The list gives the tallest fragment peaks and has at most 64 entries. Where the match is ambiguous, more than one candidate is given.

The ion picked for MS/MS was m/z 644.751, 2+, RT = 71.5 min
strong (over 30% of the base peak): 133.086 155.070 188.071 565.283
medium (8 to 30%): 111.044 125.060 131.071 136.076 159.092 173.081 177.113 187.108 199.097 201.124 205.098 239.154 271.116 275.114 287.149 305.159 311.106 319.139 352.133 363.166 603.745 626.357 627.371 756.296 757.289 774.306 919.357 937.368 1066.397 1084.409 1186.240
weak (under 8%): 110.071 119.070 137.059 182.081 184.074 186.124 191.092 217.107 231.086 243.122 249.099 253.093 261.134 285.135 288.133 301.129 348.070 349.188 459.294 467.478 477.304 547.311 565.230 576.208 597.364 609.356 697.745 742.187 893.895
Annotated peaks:
110.07,H immonium
136.08,Y immonium
159.09,W immonium
205.10,y1
249.10,b2-NH3
288.13,y2-CH4SO
352.13,y2
756.30,b6-H2O
774.31,b6
919.36,b7-H2O
937.37,b7
1066.40,b8-H2O
1084.41,b8
Top candidate: QHDETYYM(ox)W
Confidence in the match: 90%
Modified residues: oxidation on M8
Chemical formula: C58H73N13O19S
Theoretical neutral mass: 1287.4866 Da
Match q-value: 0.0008
Protein match: Protein timeless homolog (TIMELESS, Q9UNS1)
Location: 372-380
Order taken from the database: Q1-Y6

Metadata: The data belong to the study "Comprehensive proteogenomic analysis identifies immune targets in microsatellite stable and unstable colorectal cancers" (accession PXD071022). Sampled organism(s): Homo sapiens. The sample: material: primary tumor tissue (colon); clinical group: colorectal adenocarcinoma; extract: HLA class I peptides (W6/32 immunoprecipitation). These peptides were analyzed without prior protease digestion. The instrument used was Orbitrap Ascend.